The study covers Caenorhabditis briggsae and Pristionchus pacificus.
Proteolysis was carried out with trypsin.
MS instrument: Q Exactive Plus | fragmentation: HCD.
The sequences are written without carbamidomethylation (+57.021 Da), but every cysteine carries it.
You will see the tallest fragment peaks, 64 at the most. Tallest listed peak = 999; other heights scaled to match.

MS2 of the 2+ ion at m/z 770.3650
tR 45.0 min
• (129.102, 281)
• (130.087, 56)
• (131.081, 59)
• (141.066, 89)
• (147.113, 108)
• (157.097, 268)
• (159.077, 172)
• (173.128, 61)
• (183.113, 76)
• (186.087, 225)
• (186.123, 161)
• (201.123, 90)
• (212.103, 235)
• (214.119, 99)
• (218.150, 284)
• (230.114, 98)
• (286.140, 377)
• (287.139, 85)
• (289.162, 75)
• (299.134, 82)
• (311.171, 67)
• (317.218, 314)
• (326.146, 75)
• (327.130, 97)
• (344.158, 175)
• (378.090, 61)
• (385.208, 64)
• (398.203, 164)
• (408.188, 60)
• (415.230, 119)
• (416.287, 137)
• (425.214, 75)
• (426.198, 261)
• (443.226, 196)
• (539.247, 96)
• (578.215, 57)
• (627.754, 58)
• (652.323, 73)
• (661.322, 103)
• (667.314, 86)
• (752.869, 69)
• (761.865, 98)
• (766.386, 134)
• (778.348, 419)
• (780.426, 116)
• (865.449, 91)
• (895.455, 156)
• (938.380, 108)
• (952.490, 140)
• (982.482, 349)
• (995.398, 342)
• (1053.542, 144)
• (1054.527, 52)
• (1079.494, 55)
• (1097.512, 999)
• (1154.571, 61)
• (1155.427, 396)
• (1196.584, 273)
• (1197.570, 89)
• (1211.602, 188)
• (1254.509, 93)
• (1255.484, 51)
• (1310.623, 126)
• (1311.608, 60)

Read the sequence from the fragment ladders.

Neutral mass 1538.715 Da (precursor m/z 770.3650, 2+).

y ions: C-terminus first, starting mass water plus a proton (19.018):
y1 147.113: +128.095 = K
y2 218.150: +71.037 = A
y3 317.218: +99.068 = V
y4 416.287: +99.069 = V
y 780.426: +364.139 = residues not identified by this step
y 895.455: +115.029 = D
y 982.482: +87.027 = S
y 1097.512: +115.030 = D
y 1196.584: +99.072 = V
y 1310.623: +114.039 = N
From the final y ion to the full peptide (MH+): 229.10 = possibly Q + T (order not shown)

b series from the N-terminal end, starting value H+ (1.007):
b2 159.077: +158.070 = possibly A + S, or G + T (order not shown)
b3 230.114: +71.037 = A
b4 344.158: +114.044 = N
b5 443.226: +99.068 = V

These steps get as far as <gap 158.070>ANVDSD<gap 364.139>VVAK, leaving the gaps open.

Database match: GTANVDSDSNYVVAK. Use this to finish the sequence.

GT accounts for the 158.070 gap (calc. 158.069).
SNY accounts for the 364.139 gap (calc. 364.138).
Its calculated mass is 1538.721 Da, and the precursor gives 1538.715.

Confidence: good
Assigned peaks: 147.113: y1; 218.150: y2; 317.218: y3; 416.287: y4; 780.426: y7; 895.455: y8; 982.482: y9; 1097.512: y10; 1196.584: y11; 1310.623: y12; 159.077: b2; 230.114: b3; 344.158: b4; 443.226: b5; 129.102: y1-H2O; 130.087: y1-NH3; 201.123: y2-NH3; 1079.494: y10-H2O; 141.066: b2-H2O; 212.103: b3-H2O; 326.146: b4-H2O; 327.130: b4-NH3; 425.214: b5-H2O; 426.198: b5-NH3; 131.081: a2; 415.230: a5; 186.087: internal AN; 186.123: internal NV-CO; 214.119: internal NV
Looks chimeric with: GVEVCGCPDNYGGR, charge 2, m/z 770.32; its peaks: 157.097: b2; 286.140: b3; 289.162: y3; 385.208: b4; 778.348: y7; 938.380: y8; 995.398: y9; 1155.427: y10; 1254.509: y11